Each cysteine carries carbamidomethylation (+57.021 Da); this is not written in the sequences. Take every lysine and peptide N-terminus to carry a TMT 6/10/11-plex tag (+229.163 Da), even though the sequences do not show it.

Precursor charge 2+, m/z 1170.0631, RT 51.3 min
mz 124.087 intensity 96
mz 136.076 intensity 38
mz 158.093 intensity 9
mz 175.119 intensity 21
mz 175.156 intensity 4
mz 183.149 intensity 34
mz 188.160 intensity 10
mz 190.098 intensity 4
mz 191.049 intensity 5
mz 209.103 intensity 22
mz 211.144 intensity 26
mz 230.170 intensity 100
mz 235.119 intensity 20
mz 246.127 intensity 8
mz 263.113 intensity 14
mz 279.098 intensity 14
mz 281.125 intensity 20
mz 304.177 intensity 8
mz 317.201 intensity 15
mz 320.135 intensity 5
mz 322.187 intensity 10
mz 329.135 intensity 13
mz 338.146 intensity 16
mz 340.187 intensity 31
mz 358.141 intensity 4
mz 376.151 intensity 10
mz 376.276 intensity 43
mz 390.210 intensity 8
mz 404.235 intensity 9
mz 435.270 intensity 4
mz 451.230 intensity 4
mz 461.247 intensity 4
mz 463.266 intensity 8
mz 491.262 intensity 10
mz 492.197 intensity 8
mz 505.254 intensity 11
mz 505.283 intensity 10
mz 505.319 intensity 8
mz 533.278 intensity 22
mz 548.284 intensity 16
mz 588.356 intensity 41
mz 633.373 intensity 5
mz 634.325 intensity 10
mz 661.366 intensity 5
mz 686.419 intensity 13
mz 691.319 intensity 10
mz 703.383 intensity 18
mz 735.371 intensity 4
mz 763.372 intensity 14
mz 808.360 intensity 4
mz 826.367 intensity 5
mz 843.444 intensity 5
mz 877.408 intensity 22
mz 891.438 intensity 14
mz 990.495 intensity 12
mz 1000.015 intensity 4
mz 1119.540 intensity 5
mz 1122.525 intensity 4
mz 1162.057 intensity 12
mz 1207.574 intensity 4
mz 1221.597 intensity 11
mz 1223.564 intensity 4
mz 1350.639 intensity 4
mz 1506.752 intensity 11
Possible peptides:
- SSETENIESLETVGECLGR 99%
PTMs: only the fixed ones | Calculated mass: 2338.1161 Da | Error: -1.9 ppm | Share of listed intensity explained: 30% | Bonds covered: 12 of 18 | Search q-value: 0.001 | Protein match: Nestin (Nes, Q6P5H2) | Taxon: Mus musculus
Peaks accounted for:
mz 124.087 intensity 96 = ?
mz 136.076 intensity 38 = ?
mz 158.093 intensity 9 = y1-NH3
mz 175.119 intensity 21 = y1
mz 175.156 intensity 4 = ?
mz 183.149 intensity 34 = ?
mz 188.160 intensity 10 = ?
mz 190.098 intensity 4 = ?
mz 191.049 intensity 5 = ?
mz 209.103 intensity 22 = ?
mz 211.144 intensity 26 = ?
mz 230.170 intensity 100 = cleaved tag
mz 235.119 intensity 20 = ?
mz 246.127 intensity 8 = ?
mz 263.113 intensity 14 = ?
mz 279.098 intensity 14 = ?
mz 281.125 intensity 20 = ?
mz 304.177 intensity 8 = ?
mz 317.201 intensity 15 = b1
mz 320.135 intensity 5 = ?
mz 322.187 intensity 10 = ?
mz 329.135 intensity 13 = ?
mz 338.146 intensity 16 = ?
mz 340.187 intensity 31 = ?
mz 358.141 intensity 4 = ?
mz 376.151 intensity 10 = ?
mz 376.276 intensity 43 = ?
mz 390.210 intensity 8 = ?
mz 404.235 intensity 9 = b2
mz 435.270 intensity 4 = ?
mz 451.230 intensity 4 = ?
mz 461.247 intensity 4 = ?
mz 463.266 intensity 8 = ?
mz 491.262 intensity 10 = ?
mz 492.197 intensity 8 = ?
mz 505.254 intensity 11 = y4
mz 505.283 intensity 10 = a3
mz 505.319 intensity 8 = ?
mz 533.278 intensity 22 = b3
mz 548.284 intensity 16 = ?
mz 588.356 intensity 41 = ?
mz 633.373 intensity 5 = ?
mz 634.325 intensity 10 = b4
mz 661.366 intensity 5 = ?
mz 686.419 intensity 13 = ?
mz 691.319 intensity 10 = y6
mz 703.383 intensity 18 = ?
mz 735.371 intensity 4 = a5
mz 763.372 intensity 14 = b5
mz 808.360 intensity 4 = ?
mz 826.367 intensity 5 = ?
mz 843.444 intensity 5 = ?
mz 877.408 intensity 22 = b6
mz 891.438 intensity 14 = y8
mz 990.495 intensity 12 = b7
mz 1000.015 intensity 4 = ?
mz 1119.540 intensity 5 = b8
mz 1122.525 intensity 4 = ?
mz 1162.057 intensity 12 = ?
mz 1207.574 intensity 4 = ?
mz 1221.597 intensity 11 = ?
mz 1223.564 intensity 4 = ?
mz 1350.639 intensity 4 = ?
mz 1506.752 intensity 11 = ?

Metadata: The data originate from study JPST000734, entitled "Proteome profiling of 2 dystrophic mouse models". Material from Mus musculus was analysed. Sample details: strain: C57BL/6 background; material: tibialis anterior muscle; health: mixed: healthy and Duchenne muscular dystrophy models; multiplexed genotypes: wild type, mdx, mdx52 (3 mice each); fraction: IEF fraction 15. Protease: trypsin. Data were collected with HCD fragmentation on Q Exactive.